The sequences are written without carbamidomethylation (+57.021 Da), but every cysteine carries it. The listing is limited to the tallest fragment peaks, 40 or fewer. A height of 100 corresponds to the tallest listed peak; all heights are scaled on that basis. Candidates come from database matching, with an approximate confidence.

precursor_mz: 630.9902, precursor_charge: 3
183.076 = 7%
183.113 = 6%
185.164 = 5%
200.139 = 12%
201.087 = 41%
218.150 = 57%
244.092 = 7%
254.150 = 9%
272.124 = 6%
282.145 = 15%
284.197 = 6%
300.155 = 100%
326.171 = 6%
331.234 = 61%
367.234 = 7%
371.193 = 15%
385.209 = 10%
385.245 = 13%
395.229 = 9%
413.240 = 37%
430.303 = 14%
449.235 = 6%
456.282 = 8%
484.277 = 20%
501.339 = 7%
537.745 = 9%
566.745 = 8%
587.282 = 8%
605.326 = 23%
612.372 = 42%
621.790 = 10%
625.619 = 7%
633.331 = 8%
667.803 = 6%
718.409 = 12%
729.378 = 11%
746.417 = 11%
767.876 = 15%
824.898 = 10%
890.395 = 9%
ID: SPHKPDAPEDVIGVGSSAK
Probability: 90%
Modified residues: none
Formula: C81H131N23O29
Precursor mass error: +0.2 ppm
Matched intensity: 19%
Organism: Chaetomium thermophilum
Precursor neutral mass: 1889.949 Da
Stretches of unproven order: S1-D10, G13-V14, G15-S17, A18-K19
Marked peaks: 218.150 y2; 449.235 y5; 605.326 y7; 718.409 y8; 537.745 b10(2+); 587.282 b11(2+); 200.139 y2-H2O

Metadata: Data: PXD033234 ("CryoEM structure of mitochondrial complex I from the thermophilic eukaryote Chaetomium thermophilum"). Species sampled: Thermochaetoides thermophila. The digestion used trypsin. Instrument: Orbitrap Fusion Lumos, HCD.